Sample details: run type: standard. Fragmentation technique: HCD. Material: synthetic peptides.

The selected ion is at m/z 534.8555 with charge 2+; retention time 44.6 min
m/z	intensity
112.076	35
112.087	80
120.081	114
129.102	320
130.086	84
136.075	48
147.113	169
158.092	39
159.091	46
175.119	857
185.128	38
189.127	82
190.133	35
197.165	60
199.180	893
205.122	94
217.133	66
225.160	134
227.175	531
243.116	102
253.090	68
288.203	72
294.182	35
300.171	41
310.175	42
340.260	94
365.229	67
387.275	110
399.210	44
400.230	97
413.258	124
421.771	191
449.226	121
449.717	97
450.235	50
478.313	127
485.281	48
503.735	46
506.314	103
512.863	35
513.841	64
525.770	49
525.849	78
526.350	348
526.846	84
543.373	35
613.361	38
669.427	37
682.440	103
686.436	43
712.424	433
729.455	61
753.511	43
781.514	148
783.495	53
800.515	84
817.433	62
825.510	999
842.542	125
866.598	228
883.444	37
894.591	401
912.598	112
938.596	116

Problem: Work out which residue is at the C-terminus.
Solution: Arginine, symbol R.

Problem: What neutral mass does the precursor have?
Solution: Applying (m/z − 1.00728) × 2 yields 1067.696 Da.

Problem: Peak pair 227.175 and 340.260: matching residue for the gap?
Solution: Gap: 113.085 | Match: leucine or isoleucine (L/I) | Residue mass: 113.084

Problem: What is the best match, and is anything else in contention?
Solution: LILWRVLR
Certainty: 99%

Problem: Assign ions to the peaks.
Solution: 112.09 Imm-R-NH3 | 158.09 y1-NH3 | 159.09 Imm-W | 175.12 y1 | 199.18 a2 | 227.18 b2 | 288.20 y2 | 300.17 int(LW) | 340.26 b3 | 365.23 y5(2+) | 387.28 y3 | 413.26 y6-NH3(2+) | 421.77 y6(2+) | 478.31 y7(2+) | 525.85 precursor-H2O(2+) | 543.37 y4 | 682.44 b5 | 712.42 y5-NH3 | 729.46 y5 | 753.51 a6 | 781.51 b6 | 825.51 y6-NH3 | 842.54 y6 | 866.60 a7 | 894.59 b7 | 938.60 y7-NH3

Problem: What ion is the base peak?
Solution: The peak at m/z 825.510 is assigned to y6-NH3, which represents the last 6 residues (LWRVLR), charge 1+ after loss of ammonia.

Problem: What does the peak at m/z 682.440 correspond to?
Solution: Ion: b5. m/z: 682.440. Corresponds to the first 5 residues (LILWR), charge 1+.